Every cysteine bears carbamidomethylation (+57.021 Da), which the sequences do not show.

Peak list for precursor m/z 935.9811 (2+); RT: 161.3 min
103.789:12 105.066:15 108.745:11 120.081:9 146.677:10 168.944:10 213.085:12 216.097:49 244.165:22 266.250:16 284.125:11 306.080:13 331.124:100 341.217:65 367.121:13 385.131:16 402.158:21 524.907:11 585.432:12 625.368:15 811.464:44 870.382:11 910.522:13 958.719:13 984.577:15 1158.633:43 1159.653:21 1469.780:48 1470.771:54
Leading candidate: SQDAPDVFTVSVGNLPPK
Assignment confidence: very high
Chemical formula: C83H131N21O28
Intensity explained: 74%
Backbone bonds with an ion: 9 of 17
Protein match: Protein mono-ADP-ribosyltransferase PARP4 (PARP4, Q9UKK3)
Protein's organism: Homo sapiens
Measured neutral mass: 1869.948 Da
Peak assignments: imm(F) (120.081), internal PD (213.085), b2 (216.097), y2 (244.165), internal DAP (284.125), b3 (331.124), y3 (341.217), b4-NH3 (385.131), b4 (402.158), y6 (625.368), y8 (811.464), y9 (910.522), y11 (1158.633), y14 (1469.780), y14 isotope (1470.771)

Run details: The sample under study is from Homo sapiens. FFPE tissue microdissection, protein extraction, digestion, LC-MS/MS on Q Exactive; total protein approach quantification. Fragmentation used: HCD.